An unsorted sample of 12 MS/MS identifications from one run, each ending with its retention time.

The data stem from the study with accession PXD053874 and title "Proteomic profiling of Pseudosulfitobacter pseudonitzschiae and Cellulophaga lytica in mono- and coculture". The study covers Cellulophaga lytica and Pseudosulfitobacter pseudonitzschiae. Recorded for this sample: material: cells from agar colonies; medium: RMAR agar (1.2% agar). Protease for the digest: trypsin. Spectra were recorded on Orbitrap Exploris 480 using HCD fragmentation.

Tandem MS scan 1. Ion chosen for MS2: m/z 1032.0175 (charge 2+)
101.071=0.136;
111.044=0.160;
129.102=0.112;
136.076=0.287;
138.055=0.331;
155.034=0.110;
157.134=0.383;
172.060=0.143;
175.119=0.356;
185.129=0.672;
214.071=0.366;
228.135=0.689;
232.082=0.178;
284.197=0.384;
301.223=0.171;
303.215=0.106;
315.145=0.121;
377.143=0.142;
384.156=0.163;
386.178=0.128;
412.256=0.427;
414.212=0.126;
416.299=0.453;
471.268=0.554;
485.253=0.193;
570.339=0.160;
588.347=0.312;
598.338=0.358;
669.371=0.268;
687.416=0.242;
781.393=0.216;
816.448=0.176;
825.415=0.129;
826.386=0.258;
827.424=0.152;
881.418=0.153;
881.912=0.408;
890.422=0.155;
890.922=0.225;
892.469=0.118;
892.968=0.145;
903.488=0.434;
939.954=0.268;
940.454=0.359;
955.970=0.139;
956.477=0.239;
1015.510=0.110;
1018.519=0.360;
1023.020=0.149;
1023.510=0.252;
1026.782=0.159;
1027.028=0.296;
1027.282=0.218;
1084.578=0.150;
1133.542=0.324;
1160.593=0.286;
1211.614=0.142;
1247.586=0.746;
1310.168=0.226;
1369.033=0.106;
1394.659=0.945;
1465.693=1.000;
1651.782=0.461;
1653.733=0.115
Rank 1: AIVQWAFNDDSEVGDIKR [firm, 99%]
Explained peaks:
ion	m/z
imm. Q	101.071
a(2)	157.134
y(1)	175.119
b(2)	185.129
internal VQ	228.135
b(3)	284.197
y(2)	303.215
internal QW	315.145
internal FND	377.143
b(4)	412.256
internal VQW	414.212
y(3)	416.299
internal VQWA	485.253
y(5)-H2O	570.339
y(5)	588.347
b(5)	598.338
b(6)	669.371
y(6)	687.416
b(7)	816.448
y(14)++	826.386
y(15)-H2O++	881.418
y(15)-NH3++	881.912
y(15)++	890.422
y(15)++ 13C	890.922
y(8)	903.488
y(16)++	939.954
y(16)++ 13C	940.454
y(9)	1018.519
precursor-H2O++	1023.020
precursor-NH3++	1023.510
y(10)	1133.542
y(12)	1394.659
y(13)	1465.693
y(14)	1651.782
Elution time: 32.8 minutes

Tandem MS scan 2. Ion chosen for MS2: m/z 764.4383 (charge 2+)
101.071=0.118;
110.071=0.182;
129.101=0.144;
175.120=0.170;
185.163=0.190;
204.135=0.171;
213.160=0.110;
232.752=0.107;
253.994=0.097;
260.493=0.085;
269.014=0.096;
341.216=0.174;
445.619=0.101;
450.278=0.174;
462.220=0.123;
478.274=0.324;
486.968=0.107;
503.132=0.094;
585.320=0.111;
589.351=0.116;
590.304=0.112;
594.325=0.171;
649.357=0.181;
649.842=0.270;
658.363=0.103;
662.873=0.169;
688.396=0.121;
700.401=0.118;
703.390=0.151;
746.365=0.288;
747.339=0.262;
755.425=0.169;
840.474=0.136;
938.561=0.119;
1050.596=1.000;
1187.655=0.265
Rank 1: VIQHPIHLKEEGK [firm, 99%]
Explained peaks:
ion	m/z
imm. Q	101.071
imm. H	110.071
y(1)-H2O	129.101
a(2)	185.163
y(2)	204.135
b(2)	213.160
b(3)	341.216
y(4)	462.220
b(4)	478.274
y(10)-H2O++	585.320
b(10)-H2O++	589.351
y(5)	590.304
y(10)++	594.325
y(11)-H2O++	649.357
y(11)-NH3++	649.842
y(11)++	658.363
b(11)++	662.873
y(6)	703.390
precursor-H2O++	755.425
y(7)	840.474
b(8)	938.561
y(9)	1050.596
y(10)	1187.655
Elution time: 9.9 minutes

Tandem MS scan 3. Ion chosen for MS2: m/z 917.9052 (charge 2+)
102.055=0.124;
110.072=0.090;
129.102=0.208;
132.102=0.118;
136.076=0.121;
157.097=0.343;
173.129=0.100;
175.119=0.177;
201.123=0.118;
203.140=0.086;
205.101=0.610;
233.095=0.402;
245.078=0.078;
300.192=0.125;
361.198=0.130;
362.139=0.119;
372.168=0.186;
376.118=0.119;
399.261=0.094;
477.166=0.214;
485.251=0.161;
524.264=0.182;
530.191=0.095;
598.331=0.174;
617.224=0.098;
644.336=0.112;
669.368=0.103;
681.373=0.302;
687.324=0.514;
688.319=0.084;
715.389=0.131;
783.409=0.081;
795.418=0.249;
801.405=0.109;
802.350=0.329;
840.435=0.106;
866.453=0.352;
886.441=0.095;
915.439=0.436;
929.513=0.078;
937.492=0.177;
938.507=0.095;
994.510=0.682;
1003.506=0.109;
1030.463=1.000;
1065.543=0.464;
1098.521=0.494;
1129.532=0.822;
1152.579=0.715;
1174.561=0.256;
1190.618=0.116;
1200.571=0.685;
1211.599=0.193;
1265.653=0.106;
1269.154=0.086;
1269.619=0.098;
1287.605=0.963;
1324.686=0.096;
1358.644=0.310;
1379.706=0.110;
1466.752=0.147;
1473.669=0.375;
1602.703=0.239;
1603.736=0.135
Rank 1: TMEDASAVDLDYYWR [firm, 99%]
Explained peaks:
ion	m/z
imm. E	102.055
imm. Y	136.076
y(1)	175.119
a(2)	205.101
b(2)	233.095
internal ED	245.078
y(2)	361.198
b(3)	362.139
internal MED	376.118
b(4)	477.166
y(3)	524.264
b(5)-H2O	530.191
b(6)-H2O	617.224
y(4)	687.324
y(5)	802.350
y(6)	915.439
y(7)	1030.463
y(8)	1129.532
y(9)	1200.571
y(10)	1287.605
y(11)	1358.644
y(12)	1473.669
y(13)	1602.703
Further peaks fit a co-eluting peptide: SFHLLANGYGNISNLSAGAANPYFVR, charge 3, m/z 918.47; its peaks: b(3) 372.168, b(4) 485.251, b(6) 669.368, y(5) 681.373, y(6) 795.418, b(8) 840.435, y(7) 866.453, y(8) 937.492, y(9) 994.510, b(9) 1003.506, y(10) 1065.543, y(11) 1152.579, b(11) 1174.561, y(13) 1379.706
Elution time: 38.4 minutes

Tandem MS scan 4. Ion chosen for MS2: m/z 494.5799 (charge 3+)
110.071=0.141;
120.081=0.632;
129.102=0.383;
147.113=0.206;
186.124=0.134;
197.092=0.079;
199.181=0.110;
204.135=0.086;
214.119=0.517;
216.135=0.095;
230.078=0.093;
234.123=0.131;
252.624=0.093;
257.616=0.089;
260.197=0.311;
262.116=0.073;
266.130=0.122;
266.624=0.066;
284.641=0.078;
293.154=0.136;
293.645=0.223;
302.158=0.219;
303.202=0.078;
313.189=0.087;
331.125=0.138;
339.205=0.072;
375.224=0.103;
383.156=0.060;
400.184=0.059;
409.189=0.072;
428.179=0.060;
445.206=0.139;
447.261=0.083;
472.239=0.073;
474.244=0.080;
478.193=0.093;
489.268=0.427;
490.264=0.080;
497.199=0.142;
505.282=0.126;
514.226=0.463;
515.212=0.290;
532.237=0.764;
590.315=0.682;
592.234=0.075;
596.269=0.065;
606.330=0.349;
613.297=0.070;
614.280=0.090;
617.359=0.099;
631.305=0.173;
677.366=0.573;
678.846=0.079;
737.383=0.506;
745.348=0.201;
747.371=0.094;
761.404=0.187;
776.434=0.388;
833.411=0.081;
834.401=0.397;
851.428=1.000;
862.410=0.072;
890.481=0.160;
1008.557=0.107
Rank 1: SKDNSVNFTNDLK [firm, 99%]
Explained peaks:
ion	m/z
imm. F	120.081
y(1)-H2O	129.102
y(1)	147.113
internal VN-CO	186.124
internal VN	214.119
b(2)	216.135
internal DN	230.078
b(5)-H2O++	257.616
y(2)	260.197
b(5)++	266.624
internal TND	331.125
y(3)	375.224
b(4)-NH3	428.179
b(4)	445.206
y(4)-NH3	472.239
internal FTND	478.193
y(4)	489.268
b(5)-H2O	514.226
b(5)-NH3	515.212
b(5)	532.237
y(5)	590.315
b(6)-H2O	613.297
b(6)-NH3	614.280
b(6)	631.305
y(6)	737.383
b(7)	745.348
y(7)-H2O	833.411
y(7)-NH3	834.401
y(7)	851.428
Elution time: 20.4 minutes

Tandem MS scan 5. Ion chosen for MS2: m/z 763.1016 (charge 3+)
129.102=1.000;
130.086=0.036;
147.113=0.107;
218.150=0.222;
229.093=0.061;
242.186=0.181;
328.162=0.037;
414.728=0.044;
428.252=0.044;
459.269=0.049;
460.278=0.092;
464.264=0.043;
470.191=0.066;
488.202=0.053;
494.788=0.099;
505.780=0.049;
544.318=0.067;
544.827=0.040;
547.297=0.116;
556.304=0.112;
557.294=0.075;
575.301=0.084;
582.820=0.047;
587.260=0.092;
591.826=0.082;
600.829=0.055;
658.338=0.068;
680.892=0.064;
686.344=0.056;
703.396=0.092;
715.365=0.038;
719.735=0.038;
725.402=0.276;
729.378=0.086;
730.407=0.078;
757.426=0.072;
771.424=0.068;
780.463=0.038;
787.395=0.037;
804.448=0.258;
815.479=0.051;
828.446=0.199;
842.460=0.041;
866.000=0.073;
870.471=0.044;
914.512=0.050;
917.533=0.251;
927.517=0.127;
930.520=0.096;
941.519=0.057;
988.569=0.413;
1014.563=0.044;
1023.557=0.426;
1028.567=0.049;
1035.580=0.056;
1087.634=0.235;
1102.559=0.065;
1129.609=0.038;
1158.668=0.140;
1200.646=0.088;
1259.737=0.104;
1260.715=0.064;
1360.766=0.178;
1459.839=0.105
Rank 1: LKGEETAVVTTAVALTKDLEAK [firm, 99%]
Explained peaks:
ion	m/z
y(1)-H2O	129.102
y(1)-NH3	130.086
y(1)	147.113
y(2)	218.150
b(2)	242.186
b(8)++	414.728
b(4)	428.252
y(8)++	459.269
y(4)	460.278
b(9)++	464.264
y(9)++	494.788
b(10)-H2O++	505.780
y(10)++	544.318
b(11)-H2O++	556.304
b(5)	557.294
y(5)	575.301
b(12)-H2O++	591.826
b(12)++	600.829
b(6)	658.338
y(13)++	680.892
y(6)	703.396
y(21)+++	725.402
b(7)	729.378
precursor-NH3+++	757.426
y(7)	804.448
y(16)++	815.479
b(8)	828.446
y(17)++	866.000
b(18)++	914.512
y(8)	917.533
b(9)	927.517
y(18)++	930.520
y(9)	988.569
y(20)++	1023.557
b(10)	1028.567
b(20)++	1035.580
y(10)	1087.634
b(11)	1129.609
y(11)	1158.668
b(12)	1200.646
y(12)	1259.737
y(13)	1360.766
y(14)	1459.839
Elution time: 39.5 minutes

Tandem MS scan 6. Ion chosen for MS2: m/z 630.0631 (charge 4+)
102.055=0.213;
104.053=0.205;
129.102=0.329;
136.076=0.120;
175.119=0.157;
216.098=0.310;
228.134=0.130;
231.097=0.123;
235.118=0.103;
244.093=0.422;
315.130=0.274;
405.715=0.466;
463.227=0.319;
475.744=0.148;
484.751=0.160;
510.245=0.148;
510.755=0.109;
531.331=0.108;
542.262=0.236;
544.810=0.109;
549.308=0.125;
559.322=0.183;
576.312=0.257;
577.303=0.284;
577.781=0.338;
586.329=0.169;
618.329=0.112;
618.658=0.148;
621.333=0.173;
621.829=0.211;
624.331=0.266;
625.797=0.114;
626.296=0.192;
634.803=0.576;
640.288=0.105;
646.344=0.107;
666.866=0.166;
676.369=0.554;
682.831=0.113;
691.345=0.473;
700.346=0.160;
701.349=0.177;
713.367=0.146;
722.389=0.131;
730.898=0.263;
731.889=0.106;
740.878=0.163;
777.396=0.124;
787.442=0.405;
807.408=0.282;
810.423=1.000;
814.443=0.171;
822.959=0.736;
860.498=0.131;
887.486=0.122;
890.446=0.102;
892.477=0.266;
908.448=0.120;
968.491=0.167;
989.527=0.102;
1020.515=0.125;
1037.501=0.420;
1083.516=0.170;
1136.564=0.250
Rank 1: KDGYLVMTEVLNADGTPHLSNSR [good, 90%]
Explained peaks:
ion	m/z
imm. E	102.055
imm. M	104.053
imm. Y	136.076
y(1)	175.119
internal LN	228.134
internal TE	231.097
internal PH	235.118
internal ADG	244.093
y(7)++	405.715
y(4)	463.227
y(9)-H2O++	475.744
y(9)++	484.751
b(9)-H2O++	510.245
y(10)++	542.262
a(5)	549.308
y(5)	576.312
b(5)	577.303
y(11)++	577.781
y(12)-NH3++	626.296
y(12)++	634.803
b(6)	676.369
y(13)-NH3++	682.831
y(13)++	691.345
y(6)	713.367
y(14)++	740.878
b(7)	807.408
y(7)	810.423
b(8)-H2O	890.446
b(8)	908.448
y(9)	968.491
b(9)	1037.501
y(10)	1083.516
b(10)	1136.564
Elution time: 32.4 minutes

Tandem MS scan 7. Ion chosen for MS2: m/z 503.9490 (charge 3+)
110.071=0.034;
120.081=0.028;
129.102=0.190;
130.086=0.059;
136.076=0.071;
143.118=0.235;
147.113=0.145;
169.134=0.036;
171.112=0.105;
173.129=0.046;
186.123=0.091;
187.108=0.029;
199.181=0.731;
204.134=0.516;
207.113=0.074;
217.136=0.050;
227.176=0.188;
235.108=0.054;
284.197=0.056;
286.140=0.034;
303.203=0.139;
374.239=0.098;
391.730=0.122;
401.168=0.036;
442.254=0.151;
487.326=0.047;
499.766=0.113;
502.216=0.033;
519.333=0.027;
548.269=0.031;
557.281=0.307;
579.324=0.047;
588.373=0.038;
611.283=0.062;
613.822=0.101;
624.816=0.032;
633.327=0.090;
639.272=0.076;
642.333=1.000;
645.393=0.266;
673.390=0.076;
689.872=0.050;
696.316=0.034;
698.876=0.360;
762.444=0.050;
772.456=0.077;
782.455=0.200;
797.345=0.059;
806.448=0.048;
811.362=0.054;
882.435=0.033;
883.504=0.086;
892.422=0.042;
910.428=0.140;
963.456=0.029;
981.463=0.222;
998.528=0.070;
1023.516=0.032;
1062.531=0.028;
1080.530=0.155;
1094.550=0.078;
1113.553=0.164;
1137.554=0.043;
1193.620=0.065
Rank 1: ILGIDDTHGTLAVGK [firm, 99%]
Explained peaks:
ion	m/z
imm. H	110.071
y(1)-H2O	129.102
y(1)-NH3	130.086
internal LG-CO	143.118
y(1)	147.113
internal LG	171.112
y(2)-H2O	186.123
y(2)-NH3	187.108
a(2)	199.181
y(2)	204.134
b(2)	227.176
b(3)	284.197
internal GID	286.140
y(3)	303.203
y(4)	374.239
y(8)++	391.730
internal GIDD	401.168
y(9)++	442.254
y(5)	487.326
y(10)++	499.766
y(11)++	557.281
y(6)	588.373
y(12)++	613.822
y(13)-H2O++	633.327
y(13)++	642.333
y(7)	645.393
y(14)-H2O++	689.872
y(14)++	698.876
y(8)	782.455
y(9)	883.504
y(10)	998.528
b(10)	1023.516
y(11)	1113.553
Elution time: 27.9 minutes

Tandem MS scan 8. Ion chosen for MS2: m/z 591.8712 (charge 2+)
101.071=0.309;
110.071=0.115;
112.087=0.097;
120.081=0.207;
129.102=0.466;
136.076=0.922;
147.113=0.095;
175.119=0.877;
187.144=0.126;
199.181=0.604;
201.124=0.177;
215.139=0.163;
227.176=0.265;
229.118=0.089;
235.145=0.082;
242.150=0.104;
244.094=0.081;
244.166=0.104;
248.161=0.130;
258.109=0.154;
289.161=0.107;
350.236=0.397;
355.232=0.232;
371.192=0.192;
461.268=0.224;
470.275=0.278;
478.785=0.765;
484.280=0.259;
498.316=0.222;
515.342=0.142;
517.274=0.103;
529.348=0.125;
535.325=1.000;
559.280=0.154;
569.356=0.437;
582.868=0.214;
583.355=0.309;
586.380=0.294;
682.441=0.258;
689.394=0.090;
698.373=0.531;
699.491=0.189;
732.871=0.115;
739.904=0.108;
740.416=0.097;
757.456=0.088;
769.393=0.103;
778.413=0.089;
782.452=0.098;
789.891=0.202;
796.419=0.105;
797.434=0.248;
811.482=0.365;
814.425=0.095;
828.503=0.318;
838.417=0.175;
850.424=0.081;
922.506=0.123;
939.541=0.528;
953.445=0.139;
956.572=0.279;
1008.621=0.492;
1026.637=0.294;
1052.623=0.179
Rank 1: ILQELAALRR [firm, 99%]
Explained peaks:
ion	m/z
imm. Q	101.071
imm. R-NH3	112.087
y(1)	175.119
a(2)	199.181
b(2)	227.176
internal LQ	242.150
internal QE	258.109
y(6)++	350.236
b(3)	355.232
internal LQE	371.192
y(8)-NH3++	470.275
y(8)++	478.785
b(4)	484.280
y(4)-NH3	498.316
y(4)	515.342
y(9)++	535.325
y(5)-NH3	569.356
precursor-H2O++	582.868
precursor-NH3++	583.355
y(5)	586.380
y(6)-NH3	682.441
y(7)-NH3	811.482
y(7)	828.503
y(8)-NH3	939.541
y(8)	956.572
b(9)	1008.621
y(9)-NH3	1052.623
Elution time: 27.2 minutes

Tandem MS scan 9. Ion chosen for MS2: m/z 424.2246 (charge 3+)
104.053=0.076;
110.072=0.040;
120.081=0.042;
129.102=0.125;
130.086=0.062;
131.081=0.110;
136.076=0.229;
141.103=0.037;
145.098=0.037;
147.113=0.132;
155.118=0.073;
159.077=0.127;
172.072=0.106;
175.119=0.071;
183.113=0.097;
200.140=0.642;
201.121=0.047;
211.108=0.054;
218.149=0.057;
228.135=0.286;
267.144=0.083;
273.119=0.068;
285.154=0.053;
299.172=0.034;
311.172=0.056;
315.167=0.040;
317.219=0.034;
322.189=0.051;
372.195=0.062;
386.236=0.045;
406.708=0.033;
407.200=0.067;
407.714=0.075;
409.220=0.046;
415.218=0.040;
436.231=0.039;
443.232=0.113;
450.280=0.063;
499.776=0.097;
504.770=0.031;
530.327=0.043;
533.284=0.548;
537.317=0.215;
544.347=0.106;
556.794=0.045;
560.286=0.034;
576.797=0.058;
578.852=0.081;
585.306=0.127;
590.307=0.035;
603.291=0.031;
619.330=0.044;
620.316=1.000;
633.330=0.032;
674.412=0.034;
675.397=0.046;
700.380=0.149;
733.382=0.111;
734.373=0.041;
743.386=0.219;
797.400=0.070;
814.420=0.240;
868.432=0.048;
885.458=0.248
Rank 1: TGNLANYSFRK [firm, 99%]
Explained peaks:
ion	m/z
imm. F	120.081
y(1)-H2O	129.102
y(1)-NH3	130.086
a(2)	131.081
imm. Y	136.076
y(1)	147.113
b(2)	159.077
b(3)	273.119
internal GNL	285.154
internal NLA	299.172
y(6)++	407.714
y(7)++	443.232
y(3)	450.280
y(8)++	499.776
y(4)	537.317
y(9)++	556.794
y(10)-NH3++	576.797
y(10)++	585.306
y(5)	700.380
y(6)-NH3	797.400
y(6)	814.420
y(7)-NH3	868.432
y(7)	885.458
Elution time: 18.9 minutes

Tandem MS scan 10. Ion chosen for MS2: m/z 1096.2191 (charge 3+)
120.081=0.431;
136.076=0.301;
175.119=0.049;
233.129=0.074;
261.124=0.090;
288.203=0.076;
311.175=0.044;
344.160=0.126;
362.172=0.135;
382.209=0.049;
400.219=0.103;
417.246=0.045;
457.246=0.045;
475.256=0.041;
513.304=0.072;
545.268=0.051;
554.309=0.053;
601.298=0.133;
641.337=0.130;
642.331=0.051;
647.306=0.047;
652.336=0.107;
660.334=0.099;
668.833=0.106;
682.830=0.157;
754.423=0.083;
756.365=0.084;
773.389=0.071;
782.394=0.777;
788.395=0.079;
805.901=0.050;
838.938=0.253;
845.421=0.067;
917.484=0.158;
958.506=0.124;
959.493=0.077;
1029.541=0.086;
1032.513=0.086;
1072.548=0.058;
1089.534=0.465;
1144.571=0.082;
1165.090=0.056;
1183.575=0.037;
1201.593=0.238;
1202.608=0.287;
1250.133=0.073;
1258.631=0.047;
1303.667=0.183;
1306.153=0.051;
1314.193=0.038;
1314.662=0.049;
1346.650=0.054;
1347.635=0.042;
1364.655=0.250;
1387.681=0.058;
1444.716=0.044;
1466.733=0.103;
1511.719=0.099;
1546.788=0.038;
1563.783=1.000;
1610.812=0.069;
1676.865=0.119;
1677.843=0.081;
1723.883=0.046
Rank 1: LGASALM(+15.99)QGLADGYFVLPYTIGDYLSHEIR [firm, 99%]
Explained peaks:
ion	m/z
imm. F	120.081
imm. Y	136.076
y(1)	175.119
internal PY-CO	233.129
internal PY	261.124
y(2)	288.203
b(4)-H2O	311.175
internal PYT-H2O	344.160
internal PYT	362.172
b(5)-H2O	382.209
b(5)	400.219
y(3)	417.246
internal LPYT	475.256
b(6)	513.304
y(9)++	545.268
y(4)	554.309
y(5)	641.337
b(7)-H2O	642.331
internal PYTIGD	647.306
y(11)++	652.336
b(7)	660.334
y(6)	754.423
y(13)-H2O++	773.389
y(13)++	782.394
b(8)	788.395
y(14)++	838.938
b(9)	845.421
y(7)	917.484
b(10)	958.506
b(11)	1029.541
y(8)	1032.513
y(9)	1089.534
b(12)	1144.571
y(20)++	1165.090
b(13)-H2O	1183.575
b(13)	1201.593
y(10)	1202.608
y(22)++	1250.133
y(11)	1303.667
b(14)-H2O	1346.650
b(14)-NH3	1347.635
b(14)	1364.655
y(24)++	1387.681
y(12)	1466.733
b(15)	1511.719
b(16)-CH4SO	1546.788
y(13)	1563.783
y(14)	1676.865
b(17)	1723.883
Elution time: 56.3 minutes

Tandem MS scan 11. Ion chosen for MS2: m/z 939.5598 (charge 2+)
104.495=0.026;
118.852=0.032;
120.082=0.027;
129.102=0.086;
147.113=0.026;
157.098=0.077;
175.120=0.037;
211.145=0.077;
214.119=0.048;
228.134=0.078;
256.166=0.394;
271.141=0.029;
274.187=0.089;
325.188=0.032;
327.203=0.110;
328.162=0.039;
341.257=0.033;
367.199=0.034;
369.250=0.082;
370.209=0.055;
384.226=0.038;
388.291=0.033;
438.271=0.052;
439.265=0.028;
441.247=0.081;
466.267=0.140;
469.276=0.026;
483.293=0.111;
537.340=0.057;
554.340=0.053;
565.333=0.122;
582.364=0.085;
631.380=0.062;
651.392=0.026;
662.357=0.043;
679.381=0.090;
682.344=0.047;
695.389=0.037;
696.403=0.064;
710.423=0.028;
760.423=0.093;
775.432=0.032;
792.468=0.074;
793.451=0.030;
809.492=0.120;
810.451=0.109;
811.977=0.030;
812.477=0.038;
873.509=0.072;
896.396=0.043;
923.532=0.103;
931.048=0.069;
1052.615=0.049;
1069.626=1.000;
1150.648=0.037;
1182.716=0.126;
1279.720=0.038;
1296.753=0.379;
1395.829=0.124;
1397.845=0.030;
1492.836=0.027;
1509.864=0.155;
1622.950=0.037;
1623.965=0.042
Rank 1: GVVLNVNIPVIENEKIK [firm, 99%]
Explained peaks:
ion	m/z
a(2)	129.102
y(1)	147.113
b(2)	157.098
internal IP	211.145
internal NV	214.119
internal LN	228.134
b(3)	256.166
internal NIP	325.188
internal VLN	327.203
internal NVN	328.162
a(4)	341.257
b(4)	369.250
y(3)	388.291
internal LNVN	441.247
b(5)-NH3	466.267
b(5)	483.293
b(6)-NH3	565.333
b(6)	582.364
y(5)	631.380
b(7)-NH3	679.381
internal PVIENE	682.344
b(7)	696.403
y(6)	760.423
b(8)-NH3	792.468
b(8)	809.492
y(14)++	811.977
y(14)++ 13C	812.477
y(7)	873.509
precursor-NH3++	931.048
y(9)-NH3	1052.615
y(9)	1069.626
y(10)	1182.716
y(11)-NH3	1279.720
y(11)	1296.753
y(12)	1395.829
y(13)-NH3	1492.836
y(13)	1509.864
y(14)	1622.950
y(14) 13C	1623.965
Elution time: 34.6 minutes

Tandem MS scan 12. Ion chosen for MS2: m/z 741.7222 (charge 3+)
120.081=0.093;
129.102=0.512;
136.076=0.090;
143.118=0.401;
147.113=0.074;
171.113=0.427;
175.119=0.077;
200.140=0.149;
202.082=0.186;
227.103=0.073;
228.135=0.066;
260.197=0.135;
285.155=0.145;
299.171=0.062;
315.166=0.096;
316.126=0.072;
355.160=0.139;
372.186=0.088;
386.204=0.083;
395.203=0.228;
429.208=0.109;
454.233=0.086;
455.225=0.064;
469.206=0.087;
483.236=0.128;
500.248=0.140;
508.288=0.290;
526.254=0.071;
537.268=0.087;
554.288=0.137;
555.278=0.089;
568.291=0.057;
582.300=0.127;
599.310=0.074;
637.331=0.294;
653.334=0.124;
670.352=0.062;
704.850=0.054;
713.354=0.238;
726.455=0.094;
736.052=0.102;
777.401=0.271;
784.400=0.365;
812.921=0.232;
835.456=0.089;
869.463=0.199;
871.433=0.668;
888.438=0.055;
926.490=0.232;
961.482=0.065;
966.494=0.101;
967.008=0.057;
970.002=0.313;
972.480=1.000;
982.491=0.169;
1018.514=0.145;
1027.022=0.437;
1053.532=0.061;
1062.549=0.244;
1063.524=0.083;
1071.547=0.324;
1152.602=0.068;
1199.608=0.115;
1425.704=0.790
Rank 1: VANSNLAKPEQVTSFELGYR [firm, 99%]
Explained peaks:
ion	m/z
imm. F	120.081
imm. Y	136.076
a(2)	143.118
b(2)	171.113
y(1)	175.119
internal AK	200.140
internal NS	202.082
internal PE	227.103
internal NL	228.135
b(3)	285.155
internal NLA	299.171
internal SNL	315.166
internal NSN	316.126
b(4)-NH3	355.160
b(4)	372.186
internal SNLA	386.204
y(3)	395.203
internal NSNL	429.208
internal PEQV	454.233
b(5)-NH3	469.206
y(4)	508.288
internal PEQVT	555.278
b(11)-NH3++	568.291
b(6)	599.310
y(5)	637.331
b(7)	670.352
y(12)++	713.354
y(13)++	777.401
y(6)	784.400
y(14)++	812.921
y(15)++	869.463
y(7)	871.433
y(16)++	926.490
y(17)-NH3++	961.482
y(17)++	970.002
y(8)	972.480
y(18)-NH3++	1018.514
y(18)++	1027.022
y(9)-H2O	1053.532
y(19)++	1062.549
y(9)	1071.547
b(11)	1152.602
y(10)	1199.608
y(12)	1425.704
Elution time: 28.7 minutes